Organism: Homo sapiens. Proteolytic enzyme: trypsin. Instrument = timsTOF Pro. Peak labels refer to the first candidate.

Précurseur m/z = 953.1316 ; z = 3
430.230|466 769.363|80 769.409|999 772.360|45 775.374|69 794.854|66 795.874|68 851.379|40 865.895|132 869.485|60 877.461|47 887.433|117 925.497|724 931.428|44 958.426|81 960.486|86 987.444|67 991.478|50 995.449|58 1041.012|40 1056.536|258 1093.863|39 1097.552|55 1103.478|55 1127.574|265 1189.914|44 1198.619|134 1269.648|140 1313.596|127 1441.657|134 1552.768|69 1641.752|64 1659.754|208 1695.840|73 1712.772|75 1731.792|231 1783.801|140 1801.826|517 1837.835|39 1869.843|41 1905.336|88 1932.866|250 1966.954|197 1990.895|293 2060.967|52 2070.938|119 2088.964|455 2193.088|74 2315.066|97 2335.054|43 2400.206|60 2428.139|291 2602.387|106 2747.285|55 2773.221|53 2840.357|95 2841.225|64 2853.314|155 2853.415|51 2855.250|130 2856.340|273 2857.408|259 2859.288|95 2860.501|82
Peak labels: 430.230 y4; 769.409 y7; 794.854 b14++; 865.895 b16++; 925.497 y9; 958.426 b18-NH3++; 995.449 b19++; 1056.536 y10; 1127.574 y11; 1198.619 y12; 1269.648 y13; 1313.596 b12; 1441.657 b13; 1641.752 b15-H2O; 1659.754 b15; 1712.772 b16-H2O; 1783.801 b17-H2O; 1801.826 b17; 1932.866 b18; 2060.967 a20; 2070.938 b20-H2O; 2088.964 b20; 2315.066 b22; 2428.139 b23
Match: TPHC(+71.04)FLTDQGAAQFAAAMGVPEIPGEK, good, 90%
PTMs: propionamide on C4
Cleavages seen: 11 of 26
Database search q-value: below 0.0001
Order not fixed by the main ion series: T1-A12, P21-E22, P24-K27